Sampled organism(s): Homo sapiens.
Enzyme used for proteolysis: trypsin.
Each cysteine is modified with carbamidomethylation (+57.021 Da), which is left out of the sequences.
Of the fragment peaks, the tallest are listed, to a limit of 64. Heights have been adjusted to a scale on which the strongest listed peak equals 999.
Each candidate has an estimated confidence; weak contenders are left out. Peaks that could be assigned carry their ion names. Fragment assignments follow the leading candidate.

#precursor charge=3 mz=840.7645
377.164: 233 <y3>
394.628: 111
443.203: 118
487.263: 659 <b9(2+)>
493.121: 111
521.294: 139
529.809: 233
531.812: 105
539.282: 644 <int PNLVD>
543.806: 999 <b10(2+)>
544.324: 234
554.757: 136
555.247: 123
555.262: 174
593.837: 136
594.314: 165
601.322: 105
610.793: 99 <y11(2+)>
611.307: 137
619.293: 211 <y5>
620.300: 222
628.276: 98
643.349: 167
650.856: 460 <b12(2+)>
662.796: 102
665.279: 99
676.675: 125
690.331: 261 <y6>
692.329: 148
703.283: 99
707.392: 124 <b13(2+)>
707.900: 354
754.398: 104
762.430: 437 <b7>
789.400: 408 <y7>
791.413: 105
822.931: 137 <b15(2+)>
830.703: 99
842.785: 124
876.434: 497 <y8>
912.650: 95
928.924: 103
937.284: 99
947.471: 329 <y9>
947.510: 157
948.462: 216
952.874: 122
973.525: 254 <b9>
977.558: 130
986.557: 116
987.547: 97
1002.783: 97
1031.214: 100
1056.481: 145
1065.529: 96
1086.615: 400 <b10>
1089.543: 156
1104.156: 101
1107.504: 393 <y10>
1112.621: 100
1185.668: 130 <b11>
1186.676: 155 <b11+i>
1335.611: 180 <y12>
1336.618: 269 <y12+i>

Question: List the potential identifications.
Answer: IVNGHLQPNLVDLCASVAELDDK, 99%

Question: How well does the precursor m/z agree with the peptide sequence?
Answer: Calculation gives m/z 840.7636, hence an error of +1.1 ppm.

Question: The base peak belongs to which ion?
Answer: For m/z 543.806, the assignment is b10(2+): the first 10 residues (IVNGHLQPNL), charge 2+.

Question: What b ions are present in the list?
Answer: b7, b9, b10, b11, b12, b13 and b15.